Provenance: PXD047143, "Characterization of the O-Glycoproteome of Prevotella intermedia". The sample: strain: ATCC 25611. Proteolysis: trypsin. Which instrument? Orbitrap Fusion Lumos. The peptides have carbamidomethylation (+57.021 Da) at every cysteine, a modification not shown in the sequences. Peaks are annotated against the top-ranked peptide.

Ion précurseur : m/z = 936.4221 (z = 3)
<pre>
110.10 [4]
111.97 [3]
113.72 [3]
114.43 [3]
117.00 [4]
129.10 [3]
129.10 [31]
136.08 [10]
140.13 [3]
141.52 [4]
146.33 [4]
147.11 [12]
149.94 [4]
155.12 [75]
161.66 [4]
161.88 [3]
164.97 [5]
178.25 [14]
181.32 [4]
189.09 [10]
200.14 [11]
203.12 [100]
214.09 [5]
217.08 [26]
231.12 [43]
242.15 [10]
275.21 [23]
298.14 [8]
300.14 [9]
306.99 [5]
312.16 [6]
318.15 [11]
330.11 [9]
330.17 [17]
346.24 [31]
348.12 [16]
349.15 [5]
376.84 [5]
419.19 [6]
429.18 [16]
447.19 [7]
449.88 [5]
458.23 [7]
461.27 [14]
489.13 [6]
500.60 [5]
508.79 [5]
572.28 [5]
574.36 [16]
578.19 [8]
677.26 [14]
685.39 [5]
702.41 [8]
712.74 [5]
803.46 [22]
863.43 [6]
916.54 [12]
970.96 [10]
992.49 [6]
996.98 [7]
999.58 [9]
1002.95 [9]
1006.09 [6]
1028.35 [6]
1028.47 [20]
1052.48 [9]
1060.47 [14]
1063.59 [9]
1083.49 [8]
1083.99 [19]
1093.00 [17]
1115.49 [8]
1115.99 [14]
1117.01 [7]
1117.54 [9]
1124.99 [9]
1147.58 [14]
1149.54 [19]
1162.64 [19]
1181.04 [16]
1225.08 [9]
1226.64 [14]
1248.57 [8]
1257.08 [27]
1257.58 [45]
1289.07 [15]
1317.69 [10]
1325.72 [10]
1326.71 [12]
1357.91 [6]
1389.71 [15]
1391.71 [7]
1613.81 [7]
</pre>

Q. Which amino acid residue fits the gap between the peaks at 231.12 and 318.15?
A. With a residue mass of 87.03, serine (S) matches the gap of 87.03.

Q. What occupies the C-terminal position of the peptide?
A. K, lysine.

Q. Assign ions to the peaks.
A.
y1 147.11
y2 275.21
y3 346.24
y4 461.27
y5 574.36
y6 702.41
y7 803.46
y8 916.54
y9 1063.59
y10 1226.64
y11 1389.71
y13 1613.81
y16 2+ 1002.95
y17 2+ 1060.47
y19 2+ 1181.04
y21 2+ 1289.07
b2 231.12
b3 318.15
b4 447.19
y1-H2O 129.10
y6-NH3 685.39
y9-CH4SO 999.58
y10-CH4SO 1162.64
y11-CH4SO 1325.72
y16-CH4SO 2+ 970.96
y17-CH4SO 2+ 1028.47
y18-H2O 2+ 1115.49
y18-NH3 2+ 1115.99
y21-CH4SO 2+ 1257.08
b3-H2O 300.14
b4-H2O 429.18
a2 203.12
a4 419.19
internal-SE-CO 189.09
internal-AK 200.14
internal-SE 217.08
internal-LQ 242.15
internal-SEL-H2O 312.16
internal-MSE-H2O 330.11
internal-SEL 330.17
internal-MSE 348.12
internal-SELQ 458.23
Imm-Y 136.08
y21-CH4SO 2+ M+1 1257.58
y11-CH4SO M+1 1326.71

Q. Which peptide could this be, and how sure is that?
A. VMSELQDM(ox)DESHYYM(ox)ITQLDAKK 99%

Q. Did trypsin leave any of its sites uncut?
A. Cleavage was missed after K22, for a total of 1.

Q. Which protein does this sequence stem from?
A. Biopolymer transport protein ExbD/TolR (CLI71_07615, A0A0H5B023), residues 186 to 208; number of other genes with the same peptide: 1.